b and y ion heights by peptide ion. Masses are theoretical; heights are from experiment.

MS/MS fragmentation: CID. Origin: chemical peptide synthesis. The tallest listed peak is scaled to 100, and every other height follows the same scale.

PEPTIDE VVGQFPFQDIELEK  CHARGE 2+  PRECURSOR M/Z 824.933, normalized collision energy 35
peak 256.166 1 [b3]; peak 276.155 1 [y2]; peak 384.224 5 [b4]; peak 389.239 3 [y3];
peak 511.264 1 [y8²⁺]; peak 518.282 4 [y4]; peak 531.293 16 [b5]; peak 559.790 4 [y9²⁺];
peak 628.345 1 [b6]; peak 631.366 4 [y5]; peak 633.324 12 [y10²⁺]; peak 697.354 2 [y11²⁺];
peak 725.864 27 [y12²⁺]; peak 746.393 8 [y6]; peak 775.398 5 [y13²⁺]; peak 775.414 5 [b7];
peak 874.452 2 [y7]; peak 903.472 2 [b8]; peak 1018.499 2 [b9]; peak 1021.520 3 [y8];
peak 1118.573 100 [y9]; peak 1131.583 3 [b10]; peak 1260.626 4 [b11]; peak 1265.641 32 [y10];
peak 1373.710 2 [b12]; peak 1393.700 1 [y11]; peak 1450.721 7 [y12]; peak 1502.753 4 [b13]

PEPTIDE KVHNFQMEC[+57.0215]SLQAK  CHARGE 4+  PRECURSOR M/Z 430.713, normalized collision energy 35
peak 147.113 8 [y1]; peak 160.429 1 [b4³⁺]; peak 173.608 4 [y3²⁺]; peak 183.118 3 [b3²⁺];
peak 209.452 2 [b5³⁺]; peak 218.150 9 [y2]; peak 228.171 1 [b2]; peak 230.150 6 [y4²⁺];
peak 240.140 1 [b4²⁺]; peak 252.138 1 [b6³⁺]; peak 273.666 14 [y5²⁺]; peak 295.818 2 [b7³⁺];
peak 313.674 5 [b5²⁺]; peak 338.832 32 [b8³⁺]; peak 346.208 53 [y3]; peak 353.681 19 [y6²⁺];
peak 365.230 7 [b3]; peak 377.703 13 [b6²⁺]; peak 392.176 100 [b9³⁺]; peak 443.224 44 [b7²⁺];
peak 458.881 6 [b11³⁺]; peak 459.293 64 [y4]; peak 479.272 2 [b4]; peak 498.227 4 [y12³⁺];
peak 507.745 50 [b8²⁺]; peak 525.247 10 [b13³⁺]; peak 531.250 16 [y13³⁺]; peak 546.325 94 [y5];
peak 587.760 38 [b9²⁺]; peak 621.286 1 [y10²⁺]; peak 626.341 1 [b5]; peak 631.276 63 [b10²⁺];
peak 678.308 1 [y11²⁺]; peak 687.818 11 [b11²⁺]; peak 706.355 21 [y6]; peak 751.848 2 [b12²⁺];
peak 754.399 2 [b6]; peak 787.366 1 [b13²⁺]; peak 796.371 1 [y13²⁺]; peak 835.398 1 [y7];
peak 966.438 1 [y8]

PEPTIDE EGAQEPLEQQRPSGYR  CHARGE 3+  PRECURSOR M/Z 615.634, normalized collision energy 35
peak 175.119 1 [y1]; peak 187.071 1 [b2]; peak 198.106 1 [y3²⁺]; peak 258.108 2 [b3];
peak 290.148 1 [y5²⁺]; peak 338.182 1 [y2]; peak 368.198 9 [y6²⁺]; peak 386.167 1 [b4];
peak 395.204 1 [y3]; peak 432.228 1 [y7²⁺]; peak 482.236 1 [y4]; peak 496.257 5 [y8²⁺];
peak 515.210 3 [b5]; peak 560.778 5 [y9²⁺]; peak 579.289 3 [y5]; peak 633.807 1 [b11²⁺];
peak 665.847 100 [y11²⁺]; peak 682.334 1 [b12²⁺]; peak 725.346 1 [b7]; peak 730.368 25 [y12²⁺];
peak 735.390 1 [y6]; peak 754.360 1 [b14²⁺]; peak 794.397 6 [y13²⁺]; peak 829.916 1 [y14²⁺];
peak 835.892 1 [b15²⁺]; peak 854.389 1 [b8]; peak 858.427 1 [y15²⁺]; peak 863.448 1 [y7];
peak 982.448 1 [b9]; peak 991.507 1 [y8]; peak 1110.506 1 [b10]

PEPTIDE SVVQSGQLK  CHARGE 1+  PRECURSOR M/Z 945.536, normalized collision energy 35
peak 286.176 1 [b3]; peak 388.255 7 [y3]; peak 414.235 11 [b4]; peak 445.277 34 [y4];
peak 501.267 13 [b5]; peak 532.309 86 [y5]; peak 558.288 13 [b6]; peak 660.367 50 [y6];
peak 686.347 26 [b7]; peak 759.436 100 [y7]; peak 799.431 60 [b8]; peak 858.504 4 [y8]

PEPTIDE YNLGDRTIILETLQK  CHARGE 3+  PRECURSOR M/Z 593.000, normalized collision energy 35
peak 245.155 1 [y4²⁺]; peak 275.171 1 [y2]; peak 278.114 25 [b2]; peak 309.676 1 [y5²⁺];
peak 360.177 1 [b6²⁺]; peak 366.219 7 [y6²⁺]; peak 388.255 4 [y3]; peak 391.198 9 [b3];
peak 410.701 2 [b7²⁺]; peak 422.761 16 [y7²⁺]; peak 448.219 1 [b4]; peak 467.243 16 [b8²⁺];
peak 479.303 2 [y8²⁺]; peak 489.303 11 [y4]; peak 529.826 4 [y9²⁺]; peak 563.246 3 [b5];
peak 580.327 15 [b10²⁺]; peak 607.877 3 [y10²⁺]; peak 618.346 32 [y5]; peak 644.848 2 [b11²⁺];
peak 665.390 5 [y11²⁺]; peak 693.901 73 [y12²⁺]; peak 695.372 20 [b12²⁺]; peak 719.347 3 [b6];
peak 731.430 45 [y6]; peak 750.443 100 [y13²⁺]; peak 751.914 28 [b13²⁺]; peak 807.465 17 [y14²⁺];
peak 815.944 11 [b14²⁺]; peak 820.395 6 [b7]; peak 844.514 45 [y7]; peak 933.479 19 [b8];
peak 957.598 2 [y8]; peak 1046.563 6 [b9]; peak 1058.646 1 [y9]; peak 1159.647 1 [b10];
peak 1288.690 1 [b11]; peak 1389.737 1 [b12]

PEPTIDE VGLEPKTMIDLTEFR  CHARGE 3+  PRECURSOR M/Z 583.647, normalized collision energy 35
peak 175.119 2 [y1]; peak 226.119 2 [y3²⁺]; peak 270.181 8 [b3]; peak 276.642 5 [y4²⁺];
peak 322.187 24 [y2]; peak 333.184 7 [y5²⁺]; peak 363.213 1 [b7²⁺]; peak 390.698 7 [y6²⁺];
peak 399.224 54 [b4]; peak 428.733 4 [b8²⁺]; peak 447.240 10 [y7²⁺]; peak 451.230 44 [y3];
peak 485.276 21 [b9²⁺]; peak 496.277 5 [b5]; peak 512.760 1 [y8²⁺]; peak 542.789 66 [b10²⁺];
peak 552.278 100 [y4]; peak 563.284 7 [y9²⁺]; peak 599.331 31 [b11²⁺]; peak 624.372 3 [b6];
peak 627.332 7 [y10²⁺]; peak 649.855 27 [b12²⁺]; peak 665.362 27 [y5]; peak 675.858 94 [y11²⁺];
peak 714.376 9 [b13²⁺]; peak 725.419 2 [b7]; peak 740.379 18 [y12²⁺]; peak 780.389 53 [y6];
peak 787.910 6 [b14²⁺]; peak 796.921 29 [y13²⁺]; peak 825.432 36 [y14²⁺]; peak 856.460 30 [b8];
peak 893.473 6 [y7]; peak 969.544 15 [b9]; peak 1084.571 15 [b10]; peak 1125.561 1 [y9];
peak 1197.655 3 [b11]; peak 1298.702 1 [b12]; peak 1350.709 1 [y11]

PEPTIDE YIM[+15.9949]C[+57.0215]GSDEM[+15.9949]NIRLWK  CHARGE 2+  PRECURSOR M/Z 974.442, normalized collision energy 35
peak 333.192 5 [y2]; peak 424.190 26 [b3]; peak 446.276 35 [y3]; peak 488.773 1 [y7²⁺];
peak 553.295 13 [y8²⁺]; peak 584.221 17 [b4]; peak 602.377 41 [y4]; peak 641.242 8 [b5];
peak 654.324 10 [y10²⁺]; peak 715.461 23 [y5]; peak 728.274 10 [b6]; peak 751.807 25 [b12²⁺];
peak 762.850 9 [y12²⁺]; peak 808.349 12 [b13²⁺]; peak 829.504 17 [y6]; peak 836.368 25 [y13²⁺];
peak 843.301 77 [b7]; peak 901.389 77 [b14²⁺]; peak 1105.582 100 [y8]; peak 1220.609 22 [y9];
peak 1307.641 13 [y10]; peak 1346.506 13 [b11]; peak 1364.663 16 [y11]; peak 1502.607 25 [b12];
peak 1524.693 14 [y12]; peak 1615.691 9 [b13]; peak 1671.729 3 [y13]; peak 1801.771 14 [b14]

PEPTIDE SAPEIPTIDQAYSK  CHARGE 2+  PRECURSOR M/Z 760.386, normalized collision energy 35
peak 234.145 1 [y2]; peak 256.129 1 [b3]; peak 385.172 3 [b4]; peak 397.208 1 [y3];
peak 463.235 1 [y8²⁺]; peak 468.245 1 [y4]; peak 498.256 16 [b5]; peak 511.761 1 [y9²⁺];
peak 568.303 1 [y10²⁺]; peak 595.309 1 [b6]; peak 596.304 1 [y5]; peak 681.351 100 [y12²⁺];
peak 696.356 1 [b7]; peak 711.331 4 [y6]; peak 716.870 1 [y13²⁺]; peak 809.440 2 [b8];
peak 824.415 1 [y7]; peak 924.467 1 [b9]; peak 925.463 1 [y8]; peak 1022.515 65 [y9];
peak 1052.526 1 [b10]; peak 1123.563 1 [b11]; peak 1135.599 4 [y10]; peak 1264.642 1 [y11];
peak 1286.626 1 [b12]; peak 1361.695 1 [y12]; peak 1373.658 1 [b13]

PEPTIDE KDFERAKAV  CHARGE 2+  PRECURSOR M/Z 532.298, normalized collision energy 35
peak 189.123 6 [y2]; peak 244.129 11 [b2]; peak 272.682 1 [y5²⁺]; peak 317.218 3 [y3];
peak 337.203 1 [y6²⁺]; peak 374.193 2 [b6²⁺]; peak 388.255 3 [y4]; peak 391.198 2 [b3];
peak 410.737 11 [y7²⁺]; peak 438.240 100 [b7²⁺]; peak 468.251 40 [y8²⁺]; peak 473.759 82 [b8²⁺];
peak 520.240 6 [b4]; peak 544.357 16 [y5]; peak 673.399 9 [y6]; peak 676.341 4 [b5];
peak 747.378 23 [b6]; peak 820.468 53 [y7]; peak 875.473 12 [b7]; peak 935.495 63 [y8];
peak 946.510 2 [b8]

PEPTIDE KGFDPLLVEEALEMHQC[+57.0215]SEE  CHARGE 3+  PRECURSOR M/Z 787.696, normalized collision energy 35
peak 277.103 2 [y2]; peak 333.192 1 [b3]; peak 364.135 5 [y3]; peak 386.224 1 [b7²⁺];
peak 395.145 2 [y6²⁺]; peak 448.219 2 [b4]; peak 500.279 2 [b9²⁺]; peak 524.166 4 [y4];
peak 525.187 3 [y8²⁺]; peak 545.272 1 [b5]; peak 564.800 6 [b10²⁺]; peak 581.729 2 [y9²⁺];
peak 600.319 13 [b11²⁺]; peak 617.247 3 [y10²⁺]; peak 652.224 6 [y5]; peak 656.861 28 [b12²⁺];
peak 658.356 15 [b6]; peak 721.382 22 [b13²⁺]; peak 746.290 3 [y12²⁺]; peak 771.440 9 [b7];
peak 786.903 1 [b14²⁺]; peak 789.283 1 [y6]; peak 795.824 1 [y13²⁺]; peak 852.366 1 [y14²⁺];
peak 855.432 6 [b15²⁺]; peak 870.508 5 [b8]; peak 908.908 1 [y15²⁺]; peak 919.461 26 [b16²⁺];
peak 920.324 8 [y7]; peak 957.435 3 [y16²⁺]; peak 999.477 97 [b17²⁺]; peak 999.551 97 [b9];
peak 1042.993 71 [b18²⁺]; peak 1049.366 6 [y8]; peak 1088.482 2 [y18²⁺]; peak 1107.514 100 [b19²⁺];
peak 1116.993 3 [y19²⁺]; peak 1128.594 2 [b10]; peak 1162.450 4 [y9]; peak 1199.631 3 [b11];
peak 1233.487 1 [y10]; peak 1312.715 2 [b12]; peak 1362.530 1 [y11]; peak 1441.757 1 [b13];
peak 1491.573 1 [y12]; peak 1572.798 1 [b14]; peak 1709.857 1 [b15]

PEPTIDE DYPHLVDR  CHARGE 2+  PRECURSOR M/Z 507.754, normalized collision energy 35
peak 175.119 3 [y1]; peak 279.098 3 [b2]; peak 290.146 2 [y2]; peak 320.182 16 [y5²⁺];
peak 363.184 1 [b6²⁺]; peak 368.709 100 [y6²⁺]; peak 376.150 1 [b3]; peak 389.214 7 [y3];
peak 450.240 17 [y7²⁺]; peak 502.298 10 [y4]; peak 513.209 1 [b4]; peak 626.293 3 [b5];
peak 639.357 7 [y5]; peak 725.362 1 [b6]; peak 736.410 23 [y6]; peak 840.389 3 [b7]